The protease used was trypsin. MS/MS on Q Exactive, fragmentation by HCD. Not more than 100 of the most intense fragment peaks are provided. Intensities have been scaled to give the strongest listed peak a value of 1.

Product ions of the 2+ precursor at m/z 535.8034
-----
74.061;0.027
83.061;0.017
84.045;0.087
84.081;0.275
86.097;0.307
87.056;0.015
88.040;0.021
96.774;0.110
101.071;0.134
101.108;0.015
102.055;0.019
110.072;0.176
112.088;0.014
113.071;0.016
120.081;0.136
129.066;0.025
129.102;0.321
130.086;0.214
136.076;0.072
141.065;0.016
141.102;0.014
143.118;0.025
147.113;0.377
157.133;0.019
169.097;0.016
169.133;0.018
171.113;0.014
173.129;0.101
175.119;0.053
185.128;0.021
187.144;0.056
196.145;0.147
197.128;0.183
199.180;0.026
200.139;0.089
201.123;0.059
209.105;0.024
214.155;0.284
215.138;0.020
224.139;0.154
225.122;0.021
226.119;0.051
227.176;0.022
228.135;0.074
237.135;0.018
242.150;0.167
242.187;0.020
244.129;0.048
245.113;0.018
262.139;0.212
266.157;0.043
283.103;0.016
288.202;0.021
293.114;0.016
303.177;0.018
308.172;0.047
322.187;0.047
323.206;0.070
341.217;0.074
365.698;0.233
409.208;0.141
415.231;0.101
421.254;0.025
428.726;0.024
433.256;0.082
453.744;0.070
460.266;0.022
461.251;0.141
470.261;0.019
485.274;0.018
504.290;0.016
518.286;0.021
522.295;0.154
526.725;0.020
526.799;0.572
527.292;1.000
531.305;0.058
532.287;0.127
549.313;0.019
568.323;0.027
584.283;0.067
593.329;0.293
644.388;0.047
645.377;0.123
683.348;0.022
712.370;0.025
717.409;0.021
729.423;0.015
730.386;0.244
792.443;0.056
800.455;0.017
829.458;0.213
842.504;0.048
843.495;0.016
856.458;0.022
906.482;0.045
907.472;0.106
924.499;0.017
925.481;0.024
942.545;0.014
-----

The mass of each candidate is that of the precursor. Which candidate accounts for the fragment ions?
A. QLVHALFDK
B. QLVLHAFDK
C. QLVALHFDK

A.

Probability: 0.99
What each peak is: {"84.045": "immonium Q-NH3", "84.081": "immonium K-NH3", "86.097": "immonium L/I", "88.040": "immonium D", "101.071": "a1+", "101.108": "immonium K", "110.072": "immonium H", "120.081": "immonium F", "129.102": "y1-H2O+", "130.086": "y1-NH3+", "147.113": "y1+", "157.133": "int AL-CO", "185.128": "int AL", "209.105": "int HA", "214.155": "a2+", "224.139": "b2-H2O+", "225.122": "b2-NH3+", "237.135": "int VH", "242.150": "b2+", "244.129": "y2-H2O+", "245.113": "y2-NH3+", "262.139": "y2+", "266.157": "b5-H2O++", "308.172": "int VHA", "322.187": "int HAL", "323.206": "b3-H2O+", "341.217": "b3+", "365.698": "y6++", "409.208": "y3+", "415.231": "y7++", "421.254": "int LVHA", "453.744": "b8-H2O++", "460.266": "b4-H2O+", "461.251": "b4-NH3+", "522.295": "y4+", "526.799": "prec-H2O++", "527.292": "prec-NH3++", "531.305": "b5-H2O+", "532.287": "b5-NH3+", "549.313": "b5+", "593.329": "y5+", "644.388": "b6-H2O+", "645.377": "b6-NH3+", "712.370": "y6-H2O+", "730.386": "y6+", "792.443": "b7-NH3+", "829.458": "y7+", "906.482": "b8-H2O+", "907.472": "b8-NH3+", "924.499": "b8+", "942.545": "y8+"}